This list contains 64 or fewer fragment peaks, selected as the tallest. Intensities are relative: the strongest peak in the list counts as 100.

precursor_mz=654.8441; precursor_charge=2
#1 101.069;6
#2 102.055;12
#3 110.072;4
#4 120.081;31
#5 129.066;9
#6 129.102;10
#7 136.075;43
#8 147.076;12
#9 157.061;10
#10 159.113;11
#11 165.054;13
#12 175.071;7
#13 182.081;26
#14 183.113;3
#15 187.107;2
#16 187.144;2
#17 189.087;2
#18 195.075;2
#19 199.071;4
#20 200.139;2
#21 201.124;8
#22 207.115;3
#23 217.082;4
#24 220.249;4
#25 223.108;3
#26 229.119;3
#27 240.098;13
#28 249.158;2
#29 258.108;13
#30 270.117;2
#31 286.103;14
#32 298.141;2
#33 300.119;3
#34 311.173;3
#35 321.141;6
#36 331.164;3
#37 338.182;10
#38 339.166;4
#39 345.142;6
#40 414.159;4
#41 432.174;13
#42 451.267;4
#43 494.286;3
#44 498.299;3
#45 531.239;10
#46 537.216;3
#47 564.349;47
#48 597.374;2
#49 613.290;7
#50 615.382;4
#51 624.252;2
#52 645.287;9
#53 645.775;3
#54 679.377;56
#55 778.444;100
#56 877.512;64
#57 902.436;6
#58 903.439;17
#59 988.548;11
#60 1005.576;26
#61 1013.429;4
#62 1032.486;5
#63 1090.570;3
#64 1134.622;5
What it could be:
  SSEQVVDLLRY (prob. 99%)
Precursor error: +1.2 ppm
Explained intensity: 74%
Backbone bonds with an ion: 9 of 10
Organism: Homo sapiens
Observed mass: 1307.674 Da
Marked peaks: 101.069 (imm Q), 102.055 (imm E), 136.075 (imm Y), 147.076 (a2), 157.061 (b2-H2O), 175.071 (b2), 182.081 (y1), 189.087 (internal SE-CO), 199.071 (internal SE-H2O), 201.124 (internal DL-CO), 217.082 (internal SE), 229.119 (internal DL), 240.098 (internal EQ-H2O), 258.108 (internal EQ), 286.103 (b3-H2O), 338.182 (y2), 345.142 (internal SEQ), 414.159 (b4-H2O), 432.174 (b4), 451.267 (y3), 494.286 (y8-H2O^2), 531.239 (b5), 564.349 (y4), 613.290 (b6-NH3), 679.377 (y5), 778.444 (y6), 877.512 (y7), 988.548 (y8-NH3), 1005.576 (y8), 1134.622 (y9)

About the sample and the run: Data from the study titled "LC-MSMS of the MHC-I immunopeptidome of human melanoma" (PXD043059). Sampled organism(s): Homo sapiens. Sample details: extract: MHC class I immunoprecipitated peptides. No protease was used to prepare these peptides. The mass spectrometer was orbitrap.